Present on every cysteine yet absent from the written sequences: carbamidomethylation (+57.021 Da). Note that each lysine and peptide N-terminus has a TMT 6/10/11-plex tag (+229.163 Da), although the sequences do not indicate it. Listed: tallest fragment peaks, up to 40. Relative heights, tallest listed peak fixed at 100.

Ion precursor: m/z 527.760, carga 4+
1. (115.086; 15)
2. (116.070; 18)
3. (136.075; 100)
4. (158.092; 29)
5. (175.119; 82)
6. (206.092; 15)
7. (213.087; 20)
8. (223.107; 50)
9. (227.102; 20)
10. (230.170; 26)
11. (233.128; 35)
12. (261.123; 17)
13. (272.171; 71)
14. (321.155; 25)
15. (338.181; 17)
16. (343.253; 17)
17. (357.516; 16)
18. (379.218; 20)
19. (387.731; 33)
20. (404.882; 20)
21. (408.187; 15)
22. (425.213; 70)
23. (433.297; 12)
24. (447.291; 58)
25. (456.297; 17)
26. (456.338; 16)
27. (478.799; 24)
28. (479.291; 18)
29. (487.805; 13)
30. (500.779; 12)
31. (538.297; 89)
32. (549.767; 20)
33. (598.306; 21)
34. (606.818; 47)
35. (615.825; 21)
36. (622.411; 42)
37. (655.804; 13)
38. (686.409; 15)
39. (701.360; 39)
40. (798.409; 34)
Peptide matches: {"RYRS(+79.97)PEPDPYLSYR": "99%"}
Modifications: phosphorylation on S4
Monoisotopic mass: 2107.0091 Da
Taxon: Homo sapiens
Precursor neutral mass: 2107.011 Da
Order not shown by the fragments: R1-E6, P7-D8
Peak labels: 175.119 -> y1 +R, 338.181 -> y2 +Y, 425.213 -> y3 +S, 538.297 -> y4 +L, 701.360 -> y5 +Y, 798.409 -> y6 +P, 549.767 -> b6^2+, 655.804 -> b8^2+ +PD, 158.092 -> y1-NH3, 321.155 -> y2-NH3, 408.187 -> y3-NH3, 387.731 -> b4-H3PO4^2+, 500.779 -> b6-H3PO4^2+, 606.818 -> b8-H3PO4^2+, 213.087 -> internal PD, 227.102 -> internal PE, 233.128 -> internal PY-CO, 261.123 -> internal PY, 136.075 -> immonium Y, 230.170 -> whole tag

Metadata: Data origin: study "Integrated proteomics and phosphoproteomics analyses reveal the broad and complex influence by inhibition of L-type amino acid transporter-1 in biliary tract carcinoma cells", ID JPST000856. Species of origin: Homo sapiens. Conditions of this sample: strain: KKU-100; material: biliary tract cancer cells; extract: IMAC phosphopeptide enrichment. Proteolytic enzyme: trypsin. MS used: Q Exactive.